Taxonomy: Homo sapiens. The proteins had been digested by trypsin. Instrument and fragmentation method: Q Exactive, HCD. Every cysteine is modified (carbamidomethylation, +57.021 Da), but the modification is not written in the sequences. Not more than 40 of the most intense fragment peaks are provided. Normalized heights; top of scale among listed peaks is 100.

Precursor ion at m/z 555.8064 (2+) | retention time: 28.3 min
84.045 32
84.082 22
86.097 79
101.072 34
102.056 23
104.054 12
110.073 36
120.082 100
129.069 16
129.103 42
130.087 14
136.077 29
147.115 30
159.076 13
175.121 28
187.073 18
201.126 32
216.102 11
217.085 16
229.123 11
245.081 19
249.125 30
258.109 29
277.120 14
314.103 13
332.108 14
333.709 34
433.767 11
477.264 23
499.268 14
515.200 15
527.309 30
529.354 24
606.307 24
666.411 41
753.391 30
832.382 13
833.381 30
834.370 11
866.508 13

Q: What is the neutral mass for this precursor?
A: 1109.598 Da, obtained as 2 × (m/z − 1.00728).

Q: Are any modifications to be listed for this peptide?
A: No, there is none to report.

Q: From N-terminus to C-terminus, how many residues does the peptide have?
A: The peptide is 9 residues long.

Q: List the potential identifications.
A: {"DESIHLQLR": "98%"}

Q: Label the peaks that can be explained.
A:
imm. E-H2O 84.045
imm. L/I 86.097
imm. Q 101.072
imm. E 102.056
imm. H 110.073
y1+ 175.121
a2+ 217.085
b2+ 245.081
b3-H2O+ 314.103
b3+ 332.108
y5++ 333.709
y7++ 433.767
y4+ 529.354
y5+ 666.411
y7+ 866.508